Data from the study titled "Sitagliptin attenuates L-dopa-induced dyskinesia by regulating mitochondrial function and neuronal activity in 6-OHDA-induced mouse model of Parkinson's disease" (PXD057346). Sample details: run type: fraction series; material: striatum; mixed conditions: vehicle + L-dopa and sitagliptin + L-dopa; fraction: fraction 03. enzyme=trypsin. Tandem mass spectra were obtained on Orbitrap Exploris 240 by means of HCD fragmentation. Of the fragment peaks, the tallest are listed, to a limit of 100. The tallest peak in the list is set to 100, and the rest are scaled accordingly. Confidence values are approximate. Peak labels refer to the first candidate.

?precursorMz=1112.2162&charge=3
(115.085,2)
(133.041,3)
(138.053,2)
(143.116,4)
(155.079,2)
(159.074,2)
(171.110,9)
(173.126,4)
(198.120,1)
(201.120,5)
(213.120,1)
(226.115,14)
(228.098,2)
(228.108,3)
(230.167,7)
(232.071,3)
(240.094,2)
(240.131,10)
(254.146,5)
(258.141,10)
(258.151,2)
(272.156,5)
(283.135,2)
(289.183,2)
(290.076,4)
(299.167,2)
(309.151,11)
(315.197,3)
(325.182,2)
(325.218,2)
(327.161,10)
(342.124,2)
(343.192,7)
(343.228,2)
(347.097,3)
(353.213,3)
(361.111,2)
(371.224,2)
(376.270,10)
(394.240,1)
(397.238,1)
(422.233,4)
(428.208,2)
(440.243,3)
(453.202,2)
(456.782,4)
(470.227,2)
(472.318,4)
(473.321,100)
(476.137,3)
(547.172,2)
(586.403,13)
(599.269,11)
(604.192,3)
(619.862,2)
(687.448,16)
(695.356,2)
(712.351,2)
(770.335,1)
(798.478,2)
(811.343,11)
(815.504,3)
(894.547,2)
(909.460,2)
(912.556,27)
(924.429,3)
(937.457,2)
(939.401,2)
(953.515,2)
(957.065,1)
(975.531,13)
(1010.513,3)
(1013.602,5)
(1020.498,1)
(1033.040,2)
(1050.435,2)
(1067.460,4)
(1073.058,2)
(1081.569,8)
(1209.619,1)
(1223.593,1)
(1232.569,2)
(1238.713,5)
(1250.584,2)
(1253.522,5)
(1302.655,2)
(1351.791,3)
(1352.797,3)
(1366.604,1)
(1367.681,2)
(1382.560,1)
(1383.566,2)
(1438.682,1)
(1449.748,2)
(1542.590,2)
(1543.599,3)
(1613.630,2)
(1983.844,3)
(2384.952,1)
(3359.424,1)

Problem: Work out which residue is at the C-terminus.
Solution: Lysine [K].

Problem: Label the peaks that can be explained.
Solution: 376.270 y1; 473.321 y2; 586.403 y3; 687.448 y4; 815.504 y5; 912.556 y6; 456.782 y6^2; 1013.602 y7; 1238.713 y10; 619.862 y10^2; 1351.791 y11; 975.531 y16^2; 1033.040 y17^2; 1081.569 y18^2; 1209.619 y20^2; 1302.655 y22^2; 171.110 b2; 258.141 b3; 371.224 b4; 1983.844 b18; 798.478 y5-NH3; 894.547 y6-H2O; 1073.058 y18-NH3^2; 1438.682 y24-NH3^2; 240.131 b3-H2O; 353.213 b4-H2O; 770.335 b8-H2O; 1253.522 b12-NH3; 1366.604 b26-NH3^2; 143.116 a2; 343.228 a4; 155.079 PG internal; 159.074 AS internal; 173.126 SL-CO internal; 198.120 QP-CO internal; 201.120 SL internal; 226.115 QP internal; 232.071 AC[Carbamidomethyl] internal; 254.146 ASL-H2O internal; 258.151 TR internal; 272.156 ASL internal; 290.076 C[Carbamidomethyl]E internal; 309.151 TPQ-H2O internal; 325.182 QTL-H2O internal; 327.161 TPQ internal; 342.124 PED internal; 343.192 QTL internal; 347.097 C[Carbamidomethyl]EG internal; 361.111 AC[Carbamidomethyl]E internal; 428.208 TPQT internal; 440.243 PQTL internal; 470.227 PDTR internal; 476.137 C[Carbamidomethyl]EGE internal; 133.041 immonium C(cam); 230.167 intact tag; 1352.797 y11 M+1

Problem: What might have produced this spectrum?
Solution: VASLAC[Carbamidomethyl]EGEQQPDTRPEDLPGATPQTLPK[TMT6plex]
Confidence: 99%